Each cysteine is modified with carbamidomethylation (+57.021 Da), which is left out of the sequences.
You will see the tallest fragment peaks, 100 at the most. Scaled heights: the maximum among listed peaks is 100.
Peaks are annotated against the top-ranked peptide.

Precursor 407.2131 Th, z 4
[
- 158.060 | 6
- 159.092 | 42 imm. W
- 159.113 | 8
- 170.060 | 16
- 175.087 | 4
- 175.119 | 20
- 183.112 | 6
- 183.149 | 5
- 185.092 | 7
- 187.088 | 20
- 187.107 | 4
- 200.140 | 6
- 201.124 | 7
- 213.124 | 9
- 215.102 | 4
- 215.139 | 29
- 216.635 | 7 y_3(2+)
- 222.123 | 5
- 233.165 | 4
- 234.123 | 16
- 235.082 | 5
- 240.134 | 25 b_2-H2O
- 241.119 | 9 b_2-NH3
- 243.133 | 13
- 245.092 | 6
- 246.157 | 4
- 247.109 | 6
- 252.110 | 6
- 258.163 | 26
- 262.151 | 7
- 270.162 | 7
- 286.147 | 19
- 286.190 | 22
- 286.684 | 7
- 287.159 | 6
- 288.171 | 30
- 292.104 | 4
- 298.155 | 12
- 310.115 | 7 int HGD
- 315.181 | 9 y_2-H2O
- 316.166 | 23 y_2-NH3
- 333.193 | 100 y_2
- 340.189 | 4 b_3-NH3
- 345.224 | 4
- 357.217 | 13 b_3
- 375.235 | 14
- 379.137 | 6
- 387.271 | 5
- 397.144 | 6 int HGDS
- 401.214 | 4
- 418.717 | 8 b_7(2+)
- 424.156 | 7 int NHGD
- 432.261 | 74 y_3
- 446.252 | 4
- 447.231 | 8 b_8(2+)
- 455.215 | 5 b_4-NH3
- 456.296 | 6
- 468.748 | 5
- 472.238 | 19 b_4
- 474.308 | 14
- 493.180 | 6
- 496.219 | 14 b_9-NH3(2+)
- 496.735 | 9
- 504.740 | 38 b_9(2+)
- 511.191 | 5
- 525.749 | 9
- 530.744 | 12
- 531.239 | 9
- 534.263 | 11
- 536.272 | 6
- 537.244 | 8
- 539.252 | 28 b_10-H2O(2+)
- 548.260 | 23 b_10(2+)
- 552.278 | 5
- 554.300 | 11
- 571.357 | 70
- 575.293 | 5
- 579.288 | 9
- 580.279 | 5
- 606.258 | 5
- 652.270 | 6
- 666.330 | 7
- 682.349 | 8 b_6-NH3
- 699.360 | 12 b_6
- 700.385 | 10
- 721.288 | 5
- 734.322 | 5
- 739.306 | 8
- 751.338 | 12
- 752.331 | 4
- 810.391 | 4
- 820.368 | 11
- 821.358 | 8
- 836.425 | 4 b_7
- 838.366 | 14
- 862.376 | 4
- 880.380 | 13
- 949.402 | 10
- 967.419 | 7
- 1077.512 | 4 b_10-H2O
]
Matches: {"KEVDINHGDSVVWK": "99%"}
PTMs: none
Chemical formula: C72H112N20O23
Calculated mass: 1624.8209 Da
Explained intensity: 40%
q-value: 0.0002
Protein: Egg-specific protein (693022, Q17219)
Residues: 119-132
Order not shown by the fragments: K1-V3, I5-N6, W13-K14

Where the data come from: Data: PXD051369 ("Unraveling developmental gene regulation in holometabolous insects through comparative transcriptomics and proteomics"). Taxon: Bombyx mori. Experimental condition: material: whole animal; time: egg, freshly laid (white); stage: egg. Digestion protease: trypsin. Instrument = Orbitrap Exploris 480; fragmentation = HCD.